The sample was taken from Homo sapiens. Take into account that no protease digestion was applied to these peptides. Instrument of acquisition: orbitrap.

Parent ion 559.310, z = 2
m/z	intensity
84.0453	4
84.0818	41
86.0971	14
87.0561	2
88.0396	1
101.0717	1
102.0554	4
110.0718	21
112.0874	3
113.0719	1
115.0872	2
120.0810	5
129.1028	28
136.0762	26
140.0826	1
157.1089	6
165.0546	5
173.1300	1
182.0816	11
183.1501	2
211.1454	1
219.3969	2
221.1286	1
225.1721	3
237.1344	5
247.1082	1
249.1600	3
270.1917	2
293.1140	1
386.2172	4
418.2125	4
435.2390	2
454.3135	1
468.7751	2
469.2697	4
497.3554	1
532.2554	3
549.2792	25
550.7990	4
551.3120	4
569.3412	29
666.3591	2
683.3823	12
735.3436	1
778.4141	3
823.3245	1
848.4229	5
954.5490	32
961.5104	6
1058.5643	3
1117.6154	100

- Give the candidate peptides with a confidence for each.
  1) RILADNPRY	secure, 99%

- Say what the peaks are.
  1117.62 (prec) | 569.34 (b5) | 136.08 (imm. Y) | 549.28 (y4) | 86.10 (imm. L/I) | 683.38 (b6) | 182.08 (y1) | 961.51 (y8) | 848.42 (y7) | 418.21 (y3-NH3) | 550.80 (prec-NH3^2) | 532.26 (y4-NH3) | 112.09 (imm. R-NH3) | 435.24 (y3) | 468.78 (b8^2) | 87.06 (imm. N) | 666.36 (b6-NH3) | 270.19 (b2) | 735.34 (y6) | 454.31 (b4) | 88.04 (imm. D)

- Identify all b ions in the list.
  b2, b4, b5, b6 and b8.

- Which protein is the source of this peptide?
  Enoyl-CoA delta isomerase 1, mitochondrial (ECI1, P42126), residues 164 to 172.